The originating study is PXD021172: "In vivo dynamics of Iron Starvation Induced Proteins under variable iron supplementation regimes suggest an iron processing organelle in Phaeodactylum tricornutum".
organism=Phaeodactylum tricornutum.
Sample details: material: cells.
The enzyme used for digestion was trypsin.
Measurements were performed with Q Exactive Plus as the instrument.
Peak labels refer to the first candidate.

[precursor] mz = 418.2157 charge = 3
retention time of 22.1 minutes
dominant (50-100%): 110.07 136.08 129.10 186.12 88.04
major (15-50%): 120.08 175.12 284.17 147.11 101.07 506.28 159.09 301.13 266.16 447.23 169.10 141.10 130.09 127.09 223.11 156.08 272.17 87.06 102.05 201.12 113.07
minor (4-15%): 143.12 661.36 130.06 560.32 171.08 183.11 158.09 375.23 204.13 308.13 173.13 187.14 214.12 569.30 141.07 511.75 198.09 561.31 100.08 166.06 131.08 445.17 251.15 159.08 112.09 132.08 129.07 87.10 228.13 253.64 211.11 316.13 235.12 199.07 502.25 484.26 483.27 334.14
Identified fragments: {"y1": 147.11, "y2": 284.17, "y3": 447.23, "y4": 560.32, "y5": 661.36, "b2": 214.12, "y1-H2O": 129.10, "y1-NH3": 130.09, "y2-H2O": 266.16, "y8-NH3++": 511.75, "a1": 87.06, "a2": 186.12, "imm. Q": 101.07, "imm. H": 110.07, "imm. Y": 136.08}
Potential peptides:
1. NVQSYTLYHK: confident, 99%
Modified residues: none | Elemental formula: C57H85N15O17 | Monoisotopic mass: 1251.6248 Da | Precursor mass error: +0.4 ppm | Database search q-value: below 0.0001 | Protein match: P-type sodium-transporting ATPase4 (PTTT1_LOCUS47481, A0A8J9TEE4) | Protein positions: 541-550 | Species: Phaeodactylum tricornutum | Measured neutral mass: 1251.625 Da